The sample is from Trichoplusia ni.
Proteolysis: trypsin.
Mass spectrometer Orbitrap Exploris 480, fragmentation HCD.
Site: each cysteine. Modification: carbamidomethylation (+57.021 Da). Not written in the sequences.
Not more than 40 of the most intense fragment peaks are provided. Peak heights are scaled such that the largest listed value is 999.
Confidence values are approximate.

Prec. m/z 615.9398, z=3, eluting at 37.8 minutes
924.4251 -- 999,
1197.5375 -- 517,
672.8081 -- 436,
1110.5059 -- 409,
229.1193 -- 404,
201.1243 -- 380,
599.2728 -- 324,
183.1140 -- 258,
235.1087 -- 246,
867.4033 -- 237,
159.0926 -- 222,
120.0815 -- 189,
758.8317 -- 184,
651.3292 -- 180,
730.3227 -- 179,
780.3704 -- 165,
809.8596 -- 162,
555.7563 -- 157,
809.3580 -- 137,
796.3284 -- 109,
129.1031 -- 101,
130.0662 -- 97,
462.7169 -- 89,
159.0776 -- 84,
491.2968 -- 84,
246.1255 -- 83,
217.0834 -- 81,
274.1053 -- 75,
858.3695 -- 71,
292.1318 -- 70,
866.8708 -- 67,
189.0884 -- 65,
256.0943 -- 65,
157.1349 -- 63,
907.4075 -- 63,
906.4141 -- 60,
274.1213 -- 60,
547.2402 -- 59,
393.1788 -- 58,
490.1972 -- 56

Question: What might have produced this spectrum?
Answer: LDTGN(deam)FSWGSECSTRK
Estimated confidence: 99%

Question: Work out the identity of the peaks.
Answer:
120.0815: imm(F)
129.1031: y1-H2O
159.0776: int(TG)
159.0926: imm(W)
189.0884: int(ST)
201.1243: a2
217.0834: int(DT)
229.1193: b2
235.1087: int(FS)
246.1255: int(SW-CO)
256.0943: int(DTG-H2O)
274.1053: int(DTG)
274.1213: int(SW)
462.7169: y8++
491.2968: y4
547.2402: y9-NH3++
555.7563: y9++
599.2728: y10++
651.3292: y5
672.8081: y11++
730.3227: y12++
758.8317: y13++
780.3704: y6
809.3580: y14++
809.8596: y14++ M+1
866.8708: y15++
867.4033: y7
906.4141: y8-H2O
907.4075: y8-NH3
924.4251: y8
1110.5059: y9
1197.5375: y10

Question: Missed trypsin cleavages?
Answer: After R15; 1 in total.

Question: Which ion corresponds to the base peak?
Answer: For m/z 924.4251, the assignment is y8: the last 8 residues (GSECSTRK), charge 1+.

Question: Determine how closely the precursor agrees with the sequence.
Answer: The deviation from the calculated m/z of 615.9406 is -1.3 ppm.

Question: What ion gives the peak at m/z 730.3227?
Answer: What appears at m/z 730.3227 is y12++, namely the last 12 residues (NFSWGSECSTRK), charge 2+.